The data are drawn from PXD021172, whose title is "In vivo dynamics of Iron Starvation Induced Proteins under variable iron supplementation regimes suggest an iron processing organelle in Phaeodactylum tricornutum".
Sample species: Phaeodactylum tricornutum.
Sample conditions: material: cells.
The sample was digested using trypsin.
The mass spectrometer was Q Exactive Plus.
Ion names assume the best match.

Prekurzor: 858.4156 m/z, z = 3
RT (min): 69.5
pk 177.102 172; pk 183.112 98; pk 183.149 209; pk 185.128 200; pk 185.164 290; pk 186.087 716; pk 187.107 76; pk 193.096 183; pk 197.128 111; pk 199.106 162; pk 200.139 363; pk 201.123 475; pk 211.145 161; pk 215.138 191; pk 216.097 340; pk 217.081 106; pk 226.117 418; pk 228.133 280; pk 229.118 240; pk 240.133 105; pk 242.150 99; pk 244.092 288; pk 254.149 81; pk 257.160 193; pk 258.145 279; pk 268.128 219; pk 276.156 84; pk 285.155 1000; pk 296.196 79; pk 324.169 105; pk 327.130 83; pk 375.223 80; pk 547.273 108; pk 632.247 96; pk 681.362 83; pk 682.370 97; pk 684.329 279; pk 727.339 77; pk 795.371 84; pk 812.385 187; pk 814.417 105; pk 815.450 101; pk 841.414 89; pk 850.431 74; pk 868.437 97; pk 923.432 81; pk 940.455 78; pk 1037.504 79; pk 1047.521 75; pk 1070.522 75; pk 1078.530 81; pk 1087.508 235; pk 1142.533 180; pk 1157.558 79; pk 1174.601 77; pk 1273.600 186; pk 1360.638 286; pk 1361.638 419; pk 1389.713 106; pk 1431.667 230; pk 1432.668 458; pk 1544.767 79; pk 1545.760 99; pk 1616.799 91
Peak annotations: y2 at 276.156 | y3 at 375.223 | y5 at 547.273 | y6 at 684.329 | y7 at 812.385 | y8 at 940.455 | y9 at 1087.508 | y10 at 1273.600 | y11 at 1360.638 | y12 at 1431.667 | y13 at 1544.767 | b2 at 186.087 | b3 at 285.155 | y2-H2O at 258.145 | y7-NH3 at 795.371 | y8-NH3 at 923.432 | b3-NH3 at 268.128 | a3 at 257.160 | y11+i at 1361.638 | y13+i at 1545.760
Top candidate: NAVINETSEALASWFQQHGDVEK - 0.99
Mods: none
Chemical formula: C112H169N31O39
Theoretical neutral mass: 2572.2194 Da
Mass error: +2.2 ppm
Backbone bonds with an ion: 13 of 22
Source protein: Cystathionine gamma-synthase (PHATRDRAFT_49903, B7GC92)
Residues: 519-541
Organism: Phaeodactylum tricornutum
Order not shown by the fragments: N1-A2, I4-A10, G19-D20, E22-K23